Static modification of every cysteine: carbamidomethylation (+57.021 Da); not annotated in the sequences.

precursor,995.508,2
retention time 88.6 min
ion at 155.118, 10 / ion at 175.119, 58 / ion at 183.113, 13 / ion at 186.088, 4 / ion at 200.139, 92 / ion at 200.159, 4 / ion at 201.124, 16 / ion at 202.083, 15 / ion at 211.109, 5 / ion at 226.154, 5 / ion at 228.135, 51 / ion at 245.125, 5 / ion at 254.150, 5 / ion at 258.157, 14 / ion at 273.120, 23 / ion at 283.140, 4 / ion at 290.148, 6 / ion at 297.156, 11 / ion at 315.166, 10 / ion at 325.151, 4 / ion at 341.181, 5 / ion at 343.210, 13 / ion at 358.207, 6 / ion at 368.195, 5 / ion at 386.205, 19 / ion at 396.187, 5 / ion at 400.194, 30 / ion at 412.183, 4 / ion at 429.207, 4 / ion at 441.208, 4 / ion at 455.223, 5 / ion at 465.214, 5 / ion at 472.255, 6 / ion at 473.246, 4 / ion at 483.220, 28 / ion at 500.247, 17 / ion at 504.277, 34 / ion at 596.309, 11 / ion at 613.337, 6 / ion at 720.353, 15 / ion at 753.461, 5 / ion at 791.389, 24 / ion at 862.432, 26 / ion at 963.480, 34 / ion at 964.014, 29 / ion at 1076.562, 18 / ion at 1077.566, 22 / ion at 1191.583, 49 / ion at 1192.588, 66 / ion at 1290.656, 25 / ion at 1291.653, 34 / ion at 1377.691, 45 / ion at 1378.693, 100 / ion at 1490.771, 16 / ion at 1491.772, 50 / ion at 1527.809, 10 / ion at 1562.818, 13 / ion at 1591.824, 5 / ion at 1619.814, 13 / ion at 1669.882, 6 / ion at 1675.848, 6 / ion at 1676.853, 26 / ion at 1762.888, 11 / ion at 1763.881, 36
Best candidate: NISGGALSVDLTAATDTLDR
Conf.: firm, 99%
Explained intensity: 66%
Bond coverage: 15 of 19
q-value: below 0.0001
Observed mass: 1989.001 Da
Matched peaks: 175.119 = y1, 183.113 = internal IS-H2O, 186.088 = internal GGA, 200.139 = a2, 201.124 = internal IS, 202.083 = internal SGG, 211.109 = b2-NH3, 228.135 = b2, 273.120 = y2-NH3, 290.148 = y2, 297.156 = b3-H2O, 315.166 = b3, 386.205 = y3-NH3, 412.183 = b5-NH3, 429.207 = b5, 472.255 = a6, 483.220 = b6-NH3, 500.247 = b6, 504.277 = y4, 596.309 = b7-NH3, 613.337 = b7, 720.353 = y6, 791.389 = y7, 862.432 = y8, 963.480 = y9, 1076.562 = y10, 1077.566 = y10 isotope, 1191.583 = y11, 1192.588 = y11 isotope, 1290.656 = y12, 1291.653 = y12 isotope, 1377.691 = y13, 1490.771 = y14, 1675.848 = y17, 1762.888 = y18

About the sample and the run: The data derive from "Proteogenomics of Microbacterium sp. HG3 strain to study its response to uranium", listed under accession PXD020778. The material is from Microbacterium sp. Conditions of this sample: strain: HG3. Protease used: trypsin. Source instrument: Q Exactive HF.